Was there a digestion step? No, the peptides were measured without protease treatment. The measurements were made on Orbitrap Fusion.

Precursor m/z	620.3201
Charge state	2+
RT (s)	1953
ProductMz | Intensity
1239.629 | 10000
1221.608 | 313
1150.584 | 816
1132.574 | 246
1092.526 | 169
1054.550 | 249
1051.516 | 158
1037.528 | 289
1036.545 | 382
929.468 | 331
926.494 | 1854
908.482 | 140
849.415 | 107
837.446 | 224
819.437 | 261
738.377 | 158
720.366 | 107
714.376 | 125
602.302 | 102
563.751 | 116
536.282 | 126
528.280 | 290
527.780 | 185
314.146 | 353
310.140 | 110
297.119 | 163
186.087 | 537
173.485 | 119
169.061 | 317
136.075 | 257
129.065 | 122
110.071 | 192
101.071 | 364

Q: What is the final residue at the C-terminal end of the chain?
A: Alanine (A)

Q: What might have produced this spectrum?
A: GQQPTSLHTTVA
Estimated probability: 99%
Alternative assignments: none in contention

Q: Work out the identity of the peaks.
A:
* 528.280 = y5
* 926.494 = y9
* 1054.550 = y10
* 527.780 = y10^2
* 186.087 = b2
* 314.146 = b3
* 849.415 = b8
* 1051.516 = b10
* 1150.584 = b11
* 908.482 = y9-H2O
* 1036.545 = y10-H2O
* 1037.528 = y10-NH3
* 169.061 = b2-NH3
* 297.119 = b3-NH3
* 1132.574 = b11-H2O
* 1239.629 = precursor
* 536.282 = int. PTSLH
* 101.071 = Q immonium
* 110.071 = H immonium
Probably mixed in: KQSQELSQYGA/2 at m/z 619.81, with y3 310.140, b6 714.376, b8 929.468, b9 1092.526